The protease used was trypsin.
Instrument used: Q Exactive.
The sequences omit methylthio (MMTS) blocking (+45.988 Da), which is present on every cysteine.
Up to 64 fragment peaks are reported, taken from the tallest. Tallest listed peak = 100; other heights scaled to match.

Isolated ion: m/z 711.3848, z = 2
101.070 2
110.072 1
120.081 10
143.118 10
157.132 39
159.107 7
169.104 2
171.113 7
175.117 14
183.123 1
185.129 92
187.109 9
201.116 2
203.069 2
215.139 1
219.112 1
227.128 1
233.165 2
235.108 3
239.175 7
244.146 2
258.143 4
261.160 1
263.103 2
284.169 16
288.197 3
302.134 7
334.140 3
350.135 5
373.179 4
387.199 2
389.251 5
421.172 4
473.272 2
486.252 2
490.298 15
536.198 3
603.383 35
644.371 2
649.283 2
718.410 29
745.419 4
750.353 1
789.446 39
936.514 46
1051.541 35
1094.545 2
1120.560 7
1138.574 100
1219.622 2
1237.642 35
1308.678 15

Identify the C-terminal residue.
Arginine, symbol R.

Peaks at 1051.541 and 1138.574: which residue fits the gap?
The distance between the peaks is 87.033, which fits the residue mass of serine (S), 87.032.

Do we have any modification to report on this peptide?
No, none to report.

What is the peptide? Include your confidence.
{"IAVSDFADITTLR": 0.99}

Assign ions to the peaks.
m/z 120.081: imm F
m/z 143.118: int AV-CO
m/z 157.132: a2
m/z 171.113: int AV
m/z 175.117: y1
m/z 185.129: b2
m/z 187.109: int VS
m/z 215.139: int IT
m/z 219.112: int FA
m/z 235.108: int DF-CO
m/z 258.143: int AVS
m/z 263.103: int DF
m/z 302.134: int VSD
m/z 334.140: int DFA
m/z 350.135: int SDF
m/z 389.251: y3
m/z 421.172: int SDFA
m/z 473.272: y4-NH3
m/z 486.252: b5
m/z 490.298: y4
m/z 603.383: y5
m/z 718.410: y6
m/z 789.446: y7
m/z 936.514: y8
m/z 1051.541: y9
m/z 1120.560: y10-H2O
m/z 1138.574: y10
m/z 1219.622: y11-H2O
m/z 1237.642: y11
m/z 1308.678: y12

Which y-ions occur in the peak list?
y1, y3, y4, y5, y6, y7, y8, y9, y10, y11 and y12.

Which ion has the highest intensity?
The signal at m/z 1138.574 is annotated y10: the last 10 residues (SDFADITTLR), charge 1+.

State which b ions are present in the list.
b2 and b5.

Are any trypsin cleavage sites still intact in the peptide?
None present.